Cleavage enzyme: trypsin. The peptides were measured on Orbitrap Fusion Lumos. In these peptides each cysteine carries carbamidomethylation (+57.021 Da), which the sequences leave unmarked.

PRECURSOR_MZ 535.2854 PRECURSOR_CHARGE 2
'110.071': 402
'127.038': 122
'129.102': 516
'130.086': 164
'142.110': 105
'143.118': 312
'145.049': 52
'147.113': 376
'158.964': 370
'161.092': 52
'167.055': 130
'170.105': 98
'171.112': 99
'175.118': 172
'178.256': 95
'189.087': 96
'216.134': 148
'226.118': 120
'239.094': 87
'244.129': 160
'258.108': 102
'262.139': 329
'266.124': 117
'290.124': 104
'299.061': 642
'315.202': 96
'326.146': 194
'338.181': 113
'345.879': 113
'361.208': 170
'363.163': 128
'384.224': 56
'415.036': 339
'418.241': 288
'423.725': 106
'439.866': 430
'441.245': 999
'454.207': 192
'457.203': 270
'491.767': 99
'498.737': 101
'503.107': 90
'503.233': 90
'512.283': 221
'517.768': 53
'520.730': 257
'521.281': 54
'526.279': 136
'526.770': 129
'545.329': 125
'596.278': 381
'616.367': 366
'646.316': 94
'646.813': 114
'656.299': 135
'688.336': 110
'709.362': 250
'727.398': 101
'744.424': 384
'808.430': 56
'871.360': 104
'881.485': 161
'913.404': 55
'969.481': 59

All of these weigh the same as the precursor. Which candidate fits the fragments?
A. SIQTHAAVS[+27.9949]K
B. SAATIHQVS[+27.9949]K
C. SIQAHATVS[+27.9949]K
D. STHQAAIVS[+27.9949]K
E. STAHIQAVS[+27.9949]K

It is D, STHQAAIVS[+27.9949]K.

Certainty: 0.90
Labelled peaks: 110.07 -> imm H, 129.10 -> y(1)-H2O, 130.09 -> y(1)-NH3, 147.11 -> y(1), 161.09 -> a(2), 189.09 -> b(2), 244.13 -> y(2)-H2O, 262.14 -> y(2), 266.12 -> int(HQ), 326.15 -> b(3), 361.21 -> y(3), 384.22 -> int(QAAI), 441.25 -> y(8)++, 454.21 -> b(4), 491.77 -> y(9)++, 526.28 -> precursor-H2O++, 526.77 -> precursor-NH3++, 545.33 -> y(5), 596.28 -> b(6), 616.37 -> y(6), 709.36 -> b(7), 727.40 -> y(7)-NH3, 744.42 -> y(7), 808.43 -> b(8), 881.49 -> y(8)